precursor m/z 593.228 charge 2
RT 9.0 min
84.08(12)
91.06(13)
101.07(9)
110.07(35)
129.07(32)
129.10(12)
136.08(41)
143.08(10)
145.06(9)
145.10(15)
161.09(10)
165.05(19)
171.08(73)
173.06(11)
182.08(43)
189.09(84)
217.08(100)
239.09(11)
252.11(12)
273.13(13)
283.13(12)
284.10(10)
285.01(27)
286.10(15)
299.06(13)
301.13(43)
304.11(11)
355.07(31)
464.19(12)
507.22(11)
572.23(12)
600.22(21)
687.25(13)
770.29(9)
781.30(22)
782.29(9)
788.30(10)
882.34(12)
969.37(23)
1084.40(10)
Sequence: TDSTC[+57.0215]NHSTY 0.99
PTMs: carbamidomethylation on C5
Chemical formula: C46H68N14O21S
Calculated monoisotopic mass: 1184.4404 Da
Backbone bonds with an ion: 7 of 9
Cleavage: one end was not made by the enzyme
Assigned peaks: 110.07 imm. H; 136.08 imm. Y; 182.08 y1; 189.09 a2; 217.08 b2; 252.11 NH internal; 283.13 y2; 286.10 b3-H2O; 304.11 b3; 507.22 y4; 781.30 y6; 882.34 y7; 969.37 y8; 1084.40 y9

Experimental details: The protease used was trypsin. Fragmentation was done with HCD.